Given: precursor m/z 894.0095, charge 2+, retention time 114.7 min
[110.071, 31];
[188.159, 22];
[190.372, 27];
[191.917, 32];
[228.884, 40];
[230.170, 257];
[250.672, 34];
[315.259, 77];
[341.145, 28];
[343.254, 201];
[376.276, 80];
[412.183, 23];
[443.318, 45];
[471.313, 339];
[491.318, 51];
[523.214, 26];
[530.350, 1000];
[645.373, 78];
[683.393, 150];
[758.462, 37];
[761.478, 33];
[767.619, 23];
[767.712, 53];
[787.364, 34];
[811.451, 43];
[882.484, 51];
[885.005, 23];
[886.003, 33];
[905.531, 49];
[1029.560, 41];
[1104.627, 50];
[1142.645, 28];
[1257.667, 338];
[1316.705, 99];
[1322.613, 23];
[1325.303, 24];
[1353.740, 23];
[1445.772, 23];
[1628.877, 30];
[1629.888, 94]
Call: (tmt)-LQPDQAFLDPGK(tmt)
Confidence: very high
PTMs: a TMT 6/10/11-plex tag on the N-terminus and a TMT 6/10/11-plex tag on K12 | Precursor error: +0.8 ppm | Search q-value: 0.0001 | Precursor neutral mass: 1786.004 Da
Fragment matches:
530.350 → y3
471.313 → b2
1257.667 → b9
230.170 → cleaved tag
343.254 → b1
683.393 → b4
1316.705 → y10
376.276 → y1
645.373 → y4
315.259 → a1
882.484 → b6
1104.627 → y8
905.531 → y6
443.318 → a2
811.451 → b5
1029.560 → b7
758.462 → y5
341.145 → internal QPD
1142.645 → b8
885.005 → parent-H2O++
412.183 → internal PDQA

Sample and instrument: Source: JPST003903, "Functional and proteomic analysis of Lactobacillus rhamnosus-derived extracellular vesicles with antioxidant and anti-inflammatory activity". Source organism: Lacticaseibacillus rhamnosus. The sample: strain: BS-Pro-8 (KCTC 15876BP); material: bacterial vesicles (extracellular vesicles and cell-derived vesicles, pooled); method: TMT 6-plex, nano-LC C18, Orbitrap Exploris 480; tmt channels: extracellular vesicles and cell-derived vesicles. Peptides were generated by digestion with trypsin. The peptide ions were fragmented by HCD.